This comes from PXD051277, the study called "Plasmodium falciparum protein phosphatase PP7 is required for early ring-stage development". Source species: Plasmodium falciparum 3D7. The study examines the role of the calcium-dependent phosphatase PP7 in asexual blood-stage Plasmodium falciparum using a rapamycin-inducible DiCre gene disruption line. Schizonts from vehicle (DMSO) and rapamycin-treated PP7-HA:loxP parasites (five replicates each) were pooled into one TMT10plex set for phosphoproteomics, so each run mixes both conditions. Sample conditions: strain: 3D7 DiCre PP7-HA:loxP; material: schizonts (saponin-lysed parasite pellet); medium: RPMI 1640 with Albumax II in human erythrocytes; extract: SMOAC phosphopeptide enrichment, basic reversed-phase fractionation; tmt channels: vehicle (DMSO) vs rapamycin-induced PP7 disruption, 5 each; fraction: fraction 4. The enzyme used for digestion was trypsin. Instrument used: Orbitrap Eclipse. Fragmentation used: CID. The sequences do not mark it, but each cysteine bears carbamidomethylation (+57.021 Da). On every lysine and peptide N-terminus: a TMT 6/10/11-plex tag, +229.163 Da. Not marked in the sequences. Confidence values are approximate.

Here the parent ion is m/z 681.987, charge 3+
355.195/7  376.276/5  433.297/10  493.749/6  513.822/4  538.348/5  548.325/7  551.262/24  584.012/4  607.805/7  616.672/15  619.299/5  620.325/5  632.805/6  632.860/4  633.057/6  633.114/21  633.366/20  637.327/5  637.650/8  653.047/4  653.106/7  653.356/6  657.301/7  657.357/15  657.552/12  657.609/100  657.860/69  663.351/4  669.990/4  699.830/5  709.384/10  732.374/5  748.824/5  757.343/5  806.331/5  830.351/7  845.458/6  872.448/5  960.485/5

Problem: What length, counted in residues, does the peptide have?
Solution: The peptide has 13 residues.

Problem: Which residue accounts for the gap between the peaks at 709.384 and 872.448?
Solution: The interval measures 163.064 and matches tyrosine (Y), residue mass 163.063.

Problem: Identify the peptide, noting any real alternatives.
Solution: DHNIYNDLS(ph)DDGK - 99%

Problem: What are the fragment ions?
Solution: 355.195 is b4^2, 376.276 is y1, 433.297 is y2, 493.749 is b6^2, 548.325 is y3, 551.262 is b7^2, 607.805 is b8^2, 619.299 is y9-H3PO4^2, 663.351 is y4, 699.830 is b10-H3PO4^2, 709.384 is b4, 732.374 is y5-H3PO4, 748.824 is b10^2, 757.343 is b11-H3PO4^2, 806.331 is b11^2, 830.351 is y5, 845.458 is y6-H3PO4, 872.448 is b5, 960.485 is y7-H3PO4